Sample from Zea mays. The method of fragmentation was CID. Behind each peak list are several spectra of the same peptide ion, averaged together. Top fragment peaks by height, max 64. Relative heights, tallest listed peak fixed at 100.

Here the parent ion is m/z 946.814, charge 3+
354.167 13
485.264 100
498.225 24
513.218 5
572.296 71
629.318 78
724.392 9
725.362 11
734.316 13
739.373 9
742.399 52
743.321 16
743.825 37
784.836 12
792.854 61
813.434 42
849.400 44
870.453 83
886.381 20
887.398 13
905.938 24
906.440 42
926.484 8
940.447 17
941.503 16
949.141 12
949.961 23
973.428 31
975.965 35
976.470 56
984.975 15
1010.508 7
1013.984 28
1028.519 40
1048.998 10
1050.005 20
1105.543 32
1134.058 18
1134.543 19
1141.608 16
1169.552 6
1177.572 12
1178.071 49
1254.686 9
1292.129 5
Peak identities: internal-PQQ = 354.167, y4 = 485.264, internal-PGAASE = 513.218, y5 = 572.296, y6 = 629.318, y7-H2O = 724.392, y7-NH3 = 725.362, b15-H2O++ = 734.316, y7 = 742.399, b15++ = 743.321, b16++ = 792.854, y8 = 813.434, b17++ = 849.400, y9 = 870.453, b8 = 886.381, b8 M+1 = 887.398, b18++ = 905.938, b18++ M+1 = 906.440, b19-H2O++ = 940.447, y10 = 941.503, b9 = 973.428, b20-H2O++ = 975.965, b20-NH3++ = 976.470, b20++ = 984.975, y11-H2O = 1010.508, y11 = 1028.519, b22++ = 1048.998, b23++ = 1105.543, b24++ = 1134.058, b24++ M+1 = 1134.543, y12 = 1141.608, b25++ = 1177.572, y13 = 1254.686
Possible sequences: {"GNTHEAYLSPGAASEVILSAGALGSPQQL": "90%"}
PTMs: none
Chemical formula: C123H196N34O43
Theoretical neutral mass: 2837.4196 Da
Order not fixed by the main ion series: G1-L8, P10-E15, P26-L29